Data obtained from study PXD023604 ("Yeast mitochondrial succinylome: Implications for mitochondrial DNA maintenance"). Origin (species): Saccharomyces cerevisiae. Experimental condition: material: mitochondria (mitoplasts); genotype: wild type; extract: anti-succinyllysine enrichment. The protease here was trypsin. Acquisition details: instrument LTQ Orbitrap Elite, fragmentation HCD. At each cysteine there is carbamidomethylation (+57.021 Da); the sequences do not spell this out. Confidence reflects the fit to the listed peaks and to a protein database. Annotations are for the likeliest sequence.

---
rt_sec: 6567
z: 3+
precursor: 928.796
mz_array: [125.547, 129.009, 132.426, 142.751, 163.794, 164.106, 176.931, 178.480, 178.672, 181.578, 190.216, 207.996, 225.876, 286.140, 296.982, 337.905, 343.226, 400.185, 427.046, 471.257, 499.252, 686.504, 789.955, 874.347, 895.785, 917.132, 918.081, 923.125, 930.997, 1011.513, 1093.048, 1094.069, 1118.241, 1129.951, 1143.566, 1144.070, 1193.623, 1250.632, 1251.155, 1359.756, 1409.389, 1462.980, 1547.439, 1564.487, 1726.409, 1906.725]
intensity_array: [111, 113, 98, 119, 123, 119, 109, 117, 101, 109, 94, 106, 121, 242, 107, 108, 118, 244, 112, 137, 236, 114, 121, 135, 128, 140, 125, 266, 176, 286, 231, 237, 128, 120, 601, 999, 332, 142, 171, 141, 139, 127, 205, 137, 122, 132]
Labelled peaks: y18++ at 1011.513; y19++ at 1093.048; y20++ at 1143.566; b2 at 286.140; b3 at 400.185; b4 at 499.252; a4 at 471.257; parent-NH3+++ at 923.125; y20++ isotope at 1144.070
Suggested sequence: K(+100.02)GNVTYYEAEATSINPDRNTVTIK (prob. 60%)
Neutral mass: 2783.366 Da